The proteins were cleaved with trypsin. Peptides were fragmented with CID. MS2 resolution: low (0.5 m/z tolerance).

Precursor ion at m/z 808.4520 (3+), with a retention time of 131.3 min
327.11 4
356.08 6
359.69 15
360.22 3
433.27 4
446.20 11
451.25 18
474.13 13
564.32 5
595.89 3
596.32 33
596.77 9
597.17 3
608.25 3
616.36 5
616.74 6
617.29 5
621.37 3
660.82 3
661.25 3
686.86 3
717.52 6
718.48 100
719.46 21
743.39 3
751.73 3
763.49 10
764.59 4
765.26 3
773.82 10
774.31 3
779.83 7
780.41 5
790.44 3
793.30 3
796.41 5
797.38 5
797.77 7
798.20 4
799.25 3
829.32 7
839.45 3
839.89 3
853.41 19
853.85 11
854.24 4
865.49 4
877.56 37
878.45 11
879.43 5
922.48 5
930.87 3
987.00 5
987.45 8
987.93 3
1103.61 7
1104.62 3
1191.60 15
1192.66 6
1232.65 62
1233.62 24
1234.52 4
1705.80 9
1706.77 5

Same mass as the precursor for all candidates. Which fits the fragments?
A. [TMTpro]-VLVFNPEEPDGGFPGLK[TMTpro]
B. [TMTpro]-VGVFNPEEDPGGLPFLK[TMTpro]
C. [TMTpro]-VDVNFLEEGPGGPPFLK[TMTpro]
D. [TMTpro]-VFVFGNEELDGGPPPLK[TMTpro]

Which one? A, [TMTpro]-VLVFNPEEPDGGFPGLK[TMTpro].

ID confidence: 99%
Peaks accounted for: {"y4++": 359.69, "y1": 451.25, "y2": 564.32, "y9++": 596.32, "b3": 616.36, "b8++": 616.74, "y3": 621.37, "y10++": 660.82, "y4": 718.48, "y4 isotope": 719.46, "b4": 763.49, "b4 isotope": 764.59, "y12++": 773.82, "b12++": 779.83, "b13++": 853.41, "y5": 865.49, "b5": 877.56, "b5 isotope": 878.45, "y6": 922.48, "b16++": 987.00, "b7": 1103.61, "b7 isotope": 1104.62, "y9": 1191.60, "y9 isotope": 1192.66, "b8": 1232.65, "b8 isotope": 1233.62, "b13": 1705.80, "b13 isotope": 1706.77}